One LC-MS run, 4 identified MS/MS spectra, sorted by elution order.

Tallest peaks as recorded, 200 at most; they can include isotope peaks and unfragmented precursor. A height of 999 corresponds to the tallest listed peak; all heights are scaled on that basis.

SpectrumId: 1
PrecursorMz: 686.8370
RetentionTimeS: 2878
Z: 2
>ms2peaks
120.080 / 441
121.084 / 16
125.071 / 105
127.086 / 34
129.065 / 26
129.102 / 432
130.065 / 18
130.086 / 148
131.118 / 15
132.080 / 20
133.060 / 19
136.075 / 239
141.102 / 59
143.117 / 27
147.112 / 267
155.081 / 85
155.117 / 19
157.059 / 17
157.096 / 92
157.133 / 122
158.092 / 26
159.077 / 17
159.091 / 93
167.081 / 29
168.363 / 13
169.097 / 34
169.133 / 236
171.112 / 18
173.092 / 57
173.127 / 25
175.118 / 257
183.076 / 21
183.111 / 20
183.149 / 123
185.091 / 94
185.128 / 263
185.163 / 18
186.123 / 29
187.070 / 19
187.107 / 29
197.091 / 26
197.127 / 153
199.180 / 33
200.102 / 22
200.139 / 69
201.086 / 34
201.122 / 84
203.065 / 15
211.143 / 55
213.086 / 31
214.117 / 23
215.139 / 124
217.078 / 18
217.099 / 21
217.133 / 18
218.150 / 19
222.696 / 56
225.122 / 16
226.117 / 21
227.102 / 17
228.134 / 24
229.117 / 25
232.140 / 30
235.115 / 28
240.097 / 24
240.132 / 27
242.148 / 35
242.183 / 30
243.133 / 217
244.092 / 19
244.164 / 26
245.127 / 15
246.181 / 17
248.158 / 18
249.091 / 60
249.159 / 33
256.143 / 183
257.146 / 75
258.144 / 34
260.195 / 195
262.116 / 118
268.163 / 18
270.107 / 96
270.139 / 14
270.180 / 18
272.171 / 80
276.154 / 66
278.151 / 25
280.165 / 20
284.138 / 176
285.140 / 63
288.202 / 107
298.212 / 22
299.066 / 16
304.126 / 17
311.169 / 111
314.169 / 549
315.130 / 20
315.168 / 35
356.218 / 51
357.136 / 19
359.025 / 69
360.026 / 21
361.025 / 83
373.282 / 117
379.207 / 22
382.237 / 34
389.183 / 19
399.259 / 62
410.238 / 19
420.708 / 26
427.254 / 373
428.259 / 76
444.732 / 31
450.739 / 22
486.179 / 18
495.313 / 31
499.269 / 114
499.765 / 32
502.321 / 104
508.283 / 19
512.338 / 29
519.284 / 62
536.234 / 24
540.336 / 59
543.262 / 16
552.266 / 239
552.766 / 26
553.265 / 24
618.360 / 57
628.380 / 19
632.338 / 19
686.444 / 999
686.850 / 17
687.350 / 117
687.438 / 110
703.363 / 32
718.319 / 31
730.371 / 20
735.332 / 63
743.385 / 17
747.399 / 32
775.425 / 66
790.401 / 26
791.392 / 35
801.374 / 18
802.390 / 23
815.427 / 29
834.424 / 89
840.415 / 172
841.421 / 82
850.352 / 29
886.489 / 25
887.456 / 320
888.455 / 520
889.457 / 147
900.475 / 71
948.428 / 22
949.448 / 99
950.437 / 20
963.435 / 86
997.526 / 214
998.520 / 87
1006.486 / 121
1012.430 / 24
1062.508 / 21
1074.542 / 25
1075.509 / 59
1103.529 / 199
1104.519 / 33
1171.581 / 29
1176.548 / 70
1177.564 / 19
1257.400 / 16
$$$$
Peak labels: 147.112: y1 +K | 278.151: y2 +M | 536.234: y4 +EE | 735.332: y6 +AQ | 850.352: y7 +D | 963.435: y8 +L | 1062.508: y9 +V | 1176.548: y10 +N | 197.127: b2 +PV | 311.169: b3 +N | 410.238: b4 +V | 129.102: y1-H2O | 130.086: y1-NH3 | 389.183: y3-H2O | 949.448: b9-NH3 | 169.133: a2
Candidate sequences:
- PVNVLDAQEEMK (high)
PTMs: none | Matched intensity: 14% | Bond coverage: 8 of 11 | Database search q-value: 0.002 | Source protein: Bifunctional glutamate/proline--tRNA ligase (Eprs1, Q8CGC7) | Organism: Mus musculus | Precursor neutral mass: 1371.659 Da

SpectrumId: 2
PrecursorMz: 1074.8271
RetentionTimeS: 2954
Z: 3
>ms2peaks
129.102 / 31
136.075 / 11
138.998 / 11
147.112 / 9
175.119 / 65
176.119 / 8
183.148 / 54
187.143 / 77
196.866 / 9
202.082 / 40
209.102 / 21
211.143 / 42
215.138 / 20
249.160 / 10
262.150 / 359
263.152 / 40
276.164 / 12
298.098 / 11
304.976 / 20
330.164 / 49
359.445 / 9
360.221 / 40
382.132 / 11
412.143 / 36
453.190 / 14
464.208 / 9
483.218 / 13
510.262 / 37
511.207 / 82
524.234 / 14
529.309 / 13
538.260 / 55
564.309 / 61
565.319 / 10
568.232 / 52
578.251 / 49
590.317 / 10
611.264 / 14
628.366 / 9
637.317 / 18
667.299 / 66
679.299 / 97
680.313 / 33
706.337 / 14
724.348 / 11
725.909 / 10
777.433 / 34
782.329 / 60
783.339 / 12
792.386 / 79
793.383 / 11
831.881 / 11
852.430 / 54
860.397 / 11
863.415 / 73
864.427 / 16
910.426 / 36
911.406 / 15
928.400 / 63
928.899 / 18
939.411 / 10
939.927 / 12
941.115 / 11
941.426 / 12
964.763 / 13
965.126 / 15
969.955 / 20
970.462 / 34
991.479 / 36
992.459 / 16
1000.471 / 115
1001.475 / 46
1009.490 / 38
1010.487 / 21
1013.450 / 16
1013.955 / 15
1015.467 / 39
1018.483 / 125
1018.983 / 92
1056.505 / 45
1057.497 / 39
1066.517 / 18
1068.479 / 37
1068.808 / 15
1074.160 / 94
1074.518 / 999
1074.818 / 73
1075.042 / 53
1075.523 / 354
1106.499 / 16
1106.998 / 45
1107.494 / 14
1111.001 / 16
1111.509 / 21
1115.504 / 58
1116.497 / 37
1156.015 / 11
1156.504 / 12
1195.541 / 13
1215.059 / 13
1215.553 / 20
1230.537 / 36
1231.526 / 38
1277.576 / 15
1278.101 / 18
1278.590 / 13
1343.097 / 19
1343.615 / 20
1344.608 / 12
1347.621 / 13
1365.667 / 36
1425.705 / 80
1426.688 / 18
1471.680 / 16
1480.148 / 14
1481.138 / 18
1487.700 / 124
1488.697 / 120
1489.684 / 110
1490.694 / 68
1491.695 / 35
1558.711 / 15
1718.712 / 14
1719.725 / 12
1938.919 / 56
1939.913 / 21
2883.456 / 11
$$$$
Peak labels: 175.119: y1 +R | 262.150: y2 +S | 464.208: y4 +SD | 578.251: y6 +GG | 679.299: y7 +T | 792.386: y8 +I | 863.415: y9 +A | 1000.471: y10 +H | 1115.504: y11 +D | 1230.537: y12 +D | 1343.615: y13 +L | 1471.680: y14 +Q | 1558.711: y15 +S | 1718.712: y16 +C(cam) | 928.400: y17 2+ +H | 1013.450: y19 2+ +GL | 1106.499: y20 2+ +W | 1156.015: y21 2+ +V | 1277.576: y23 2+ +DK | 215.138: b2 +TL | 330.164: b3 +D | 538.260: b5 +AH | 667.299: b6 +E | 782.329: b7 +D | 910.426: b8 +K | 1009.490: b9 +V | 1365.667: b12 +WGL | 831.881: b14 2+ +HC(cam) | 1111.001: b19 2+ | 1215.059: b21 2+ +HA | 1480.148: b27 2+ | 991.479: b9-H2O | 992.459: b9-NH3 | 187.143: a2 | 510.262: a5 | 1068.479: prec-NH3 3+ | 1074.160: prec 3+ | 202.082: internal-GGS | 209.102: internal-AH | 298.098: internal-HC(cam) | 382.132: internal-HED | 263.152: y2 isotope | 783.339: b7 isotope | 793.383: y8 isotope | 928.899: y17 2+ isotope | 1001.475: y10 isotope | 1010.487: b9 isotope | 1013.955: y19 2+ isotope | 1068.808: prec-NH3 3+ isotope | 1106.998: y20 2+ isotope | 1107.494: y20 2+ 2nd isotope | 1111.509: b19 2+ isotope | 1215.553: b21 2+ isotope | 1344.608: y13 isotope | 1719.725: y16 isotope
Candidate sequences:
- TLDAHEDKVWGLHC(cam)SQLDDHAITGGSDSR with an M+2 precursor (very high)
PTMs: carbamidomethylation on C14 | Matched intensity: 38% | Bond coverage: 23 of 28 | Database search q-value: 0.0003 | Source protein: Transducin beta-like protein 3 (Tbl3, Q8C4J7) | Organism: Mus musculus | Precursor neutral mass: 3221.459 Da (M+2 peak)

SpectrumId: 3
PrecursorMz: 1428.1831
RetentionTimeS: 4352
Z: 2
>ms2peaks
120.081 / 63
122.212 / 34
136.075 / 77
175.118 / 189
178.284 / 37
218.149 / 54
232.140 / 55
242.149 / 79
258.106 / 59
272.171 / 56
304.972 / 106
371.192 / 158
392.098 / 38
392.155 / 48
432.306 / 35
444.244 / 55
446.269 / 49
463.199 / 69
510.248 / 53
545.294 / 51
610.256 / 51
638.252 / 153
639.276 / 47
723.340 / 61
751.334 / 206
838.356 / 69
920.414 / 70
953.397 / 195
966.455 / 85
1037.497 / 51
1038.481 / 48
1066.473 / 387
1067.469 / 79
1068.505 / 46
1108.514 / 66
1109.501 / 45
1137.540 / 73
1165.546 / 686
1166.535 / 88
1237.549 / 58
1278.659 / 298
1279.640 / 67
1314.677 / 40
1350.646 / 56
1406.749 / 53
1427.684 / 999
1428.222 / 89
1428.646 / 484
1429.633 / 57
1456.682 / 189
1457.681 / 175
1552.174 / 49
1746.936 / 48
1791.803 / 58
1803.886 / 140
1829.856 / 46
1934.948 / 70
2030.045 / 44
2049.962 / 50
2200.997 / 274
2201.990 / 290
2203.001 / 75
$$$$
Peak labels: 218.149: y2 +AK | 510.248: y4 +YE | 1068.505: y9 | 1278.659: y11 +PL | 1406.749: y12 +K | 1803.886: y16 | 1934.948: y17 +M | 2049.962: y18 +D | 242.149: b2 +LQ | 371.192: b3 +E | 920.414: b8 | 1427.684: prec 2+ | 120.081: immonium F | 136.075: immonium Y
Candidate sequences:
- LQEMGFVDMGPENKPLSLQETYEAK with an M+1 precursor (high)
PTMs: none | Matched intensity: 29% | Bond coverage: 10 of 24 | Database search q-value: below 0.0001 | Source protein: Septin-10 (Septin10, Q8C650) | Organism: Mus musculus | Precursor neutral mass: 2854.352 Da (M+1 peak)

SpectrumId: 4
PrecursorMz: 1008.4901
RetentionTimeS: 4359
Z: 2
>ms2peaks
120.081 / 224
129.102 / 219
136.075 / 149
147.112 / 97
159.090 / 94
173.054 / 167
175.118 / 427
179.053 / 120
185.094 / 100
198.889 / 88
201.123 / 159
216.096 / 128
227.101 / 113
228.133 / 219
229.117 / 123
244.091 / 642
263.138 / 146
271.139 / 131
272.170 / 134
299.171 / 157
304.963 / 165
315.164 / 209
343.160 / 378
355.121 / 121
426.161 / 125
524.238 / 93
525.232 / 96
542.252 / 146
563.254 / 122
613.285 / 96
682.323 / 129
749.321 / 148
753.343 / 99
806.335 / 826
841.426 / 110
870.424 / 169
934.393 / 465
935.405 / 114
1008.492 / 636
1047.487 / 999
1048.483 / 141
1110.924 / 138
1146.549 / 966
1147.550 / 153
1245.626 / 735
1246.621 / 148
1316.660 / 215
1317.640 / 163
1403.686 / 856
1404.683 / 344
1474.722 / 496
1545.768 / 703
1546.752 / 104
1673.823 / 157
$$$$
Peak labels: 175.118: y1 +R | 563.254: y4 +EMQ | 749.321: y6 +GE | 806.335: y7 +G | 934.393: y8 +Q | 1047.487: y9 +L | 1146.549: y10 +V | 1245.626: y11 +V | 1316.660: y12 +A | 1403.686: y13 +S | 1474.722: y14 +A | 1545.768: y15 +A | 1673.823: y16 +Q | 173.054: b2 +N(deam)G | 244.091: b3 +A | 343.160: b4 +V | 542.252: b6 +QA | 613.285: b7 +A | 870.424: b10 +SAV | 524.238: b6-H2O | 525.232: b6-NH3 | 682.323: b8-H2O | 753.343: b9-H2O | 216.096: a3 | 315.164: a4 | 1008.492: prec 2+ | 228.133: internal-VQ | 271.139: internal-QAA | 299.171: internal-AVQ | 935.405: y8 isotope | 1048.483: y9 isotope | 1147.550: y10 isotope | 1246.621: y11 isotope | 1404.683: y13 isotope
Candidate sequences:
- N(deam)GAVQAASAVVLQGGEEMQR (high)
PTMs: deamidation on N1 | Matched intensity: 81% | Bond coverage: 15 of 19 | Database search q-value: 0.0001 | Source protein: Xaa-Pro dipeptidase (Pepd, Q11136) | Organism: Mus musculus | Precursor neutral mass: 2014.966 Da

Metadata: Biological source: Mus musculus. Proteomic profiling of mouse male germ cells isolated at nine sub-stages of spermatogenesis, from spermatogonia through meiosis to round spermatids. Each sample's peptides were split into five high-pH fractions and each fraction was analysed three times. Proteins were subjected to digestion with trypsin. Run on Q Exactive HF, fragmented with HCD.